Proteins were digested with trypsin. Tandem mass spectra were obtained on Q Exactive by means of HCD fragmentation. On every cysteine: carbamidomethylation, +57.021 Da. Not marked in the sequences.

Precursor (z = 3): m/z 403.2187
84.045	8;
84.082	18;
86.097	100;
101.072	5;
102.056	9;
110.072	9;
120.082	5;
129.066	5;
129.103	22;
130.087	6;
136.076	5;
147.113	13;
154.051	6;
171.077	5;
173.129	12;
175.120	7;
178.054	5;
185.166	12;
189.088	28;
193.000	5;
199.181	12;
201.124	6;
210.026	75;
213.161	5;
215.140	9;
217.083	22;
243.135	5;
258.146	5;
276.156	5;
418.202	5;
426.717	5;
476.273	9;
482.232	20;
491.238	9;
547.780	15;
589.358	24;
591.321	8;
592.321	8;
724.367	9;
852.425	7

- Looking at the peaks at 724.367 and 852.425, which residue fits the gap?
  Subtraction gives 128.058, which matches the residue mass of glutamine (Q) (128.059).

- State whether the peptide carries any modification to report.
  No modifications to list.

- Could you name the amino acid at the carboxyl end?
  Lysine, K.

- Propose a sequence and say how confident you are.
  ILEQEEYRK
Posterior probability: 0.99

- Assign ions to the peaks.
    147.11 y1
  724.37 y5
  852.43 y6
  426.72 y6(2+)
  491.24 y7(2+)
  547.78 y8(2+)
  129.10 y1-H2O
  130.09 y1-NH3
  418.20 y6-NH3(2+)
  482.23 y7-H2O(2+)
  199.18 a2
  84.05 imm E-H2O
  84.08 imm K-NH3
  86.10 imm L/I
  101.07 imm Q
  102.06 imm E
  136.08 imm Y

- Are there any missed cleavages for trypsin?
  Count: 1. Location: after R8.

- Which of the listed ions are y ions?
  y1, y5, y6, y7 and y8.

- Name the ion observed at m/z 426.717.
  Identity of m/z 426.717: y6(2+) - the last 6 residues (QEEYRK), charge 2+.